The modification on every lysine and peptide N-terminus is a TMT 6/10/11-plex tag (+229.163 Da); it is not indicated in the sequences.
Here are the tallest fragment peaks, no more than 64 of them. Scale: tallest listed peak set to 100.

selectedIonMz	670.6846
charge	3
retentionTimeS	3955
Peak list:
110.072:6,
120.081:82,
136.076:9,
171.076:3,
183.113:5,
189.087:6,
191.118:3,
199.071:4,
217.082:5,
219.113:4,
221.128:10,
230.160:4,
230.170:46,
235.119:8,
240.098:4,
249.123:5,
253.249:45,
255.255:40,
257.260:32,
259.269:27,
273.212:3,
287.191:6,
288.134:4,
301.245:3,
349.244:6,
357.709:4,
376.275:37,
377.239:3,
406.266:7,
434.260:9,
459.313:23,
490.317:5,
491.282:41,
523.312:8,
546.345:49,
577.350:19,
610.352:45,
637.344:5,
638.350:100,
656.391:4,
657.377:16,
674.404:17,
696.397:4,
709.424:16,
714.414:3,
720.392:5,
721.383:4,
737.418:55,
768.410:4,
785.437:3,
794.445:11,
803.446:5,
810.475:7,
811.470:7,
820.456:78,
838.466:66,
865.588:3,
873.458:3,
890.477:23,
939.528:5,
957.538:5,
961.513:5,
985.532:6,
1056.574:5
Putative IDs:
  GFGFVTFASEQSM[Oxidation]K (99%)
Modifications: oxidation on M13
Monoisotopic mass: 2009.0334 Da
Explained intensity: 72%
Backbone bonds with an ion: 10 of 13
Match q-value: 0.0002
From protein: RRM domain-containing protein (KIW84_050180, A0A9D5AC37)
Location: 47-60
Neutral mass: 2009.032 Da
Residues whose order the peaks leave open: S9-S12
Peaks accounted for: b4 = 638.350, imm. F = 120.081, b6-18 = 820.456, b6 = 838.466, b5 = 737.418, y3-64 = 546.345, tag ion = 230.170, a4 = 610.352, b3 = 491.282, y1 = 376.275, y6-64 = 890.477, y2-64 = 459.313, y4-64 = 674.404, a5 = 709.424, int TF-28 = 221.128, b2 = 434.260, y2 = 523.312, a6 = 810.475, a2 = 406.266, int SE-28 = 189.087, b1 = 287.191, b7 = 985.532, y4-18 = 720.392, y7-64 = 961.513, a7 = 957.538, int SE = 217.082, b8 = 1056.574, int TF = 249.123, y5-64 = 803.446, int SE-18 = 199.071, int FA = 219.113, int FA-28 = 191.118

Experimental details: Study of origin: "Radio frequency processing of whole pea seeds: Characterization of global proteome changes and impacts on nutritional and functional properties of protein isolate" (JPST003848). Taxonomy: Lathyrus oleraceus subsp. oleraceus. The sample: material: seed protein isolate. Cleavage enzyme: trypsin. The experiment used Q Exactive as its mass spectrometer.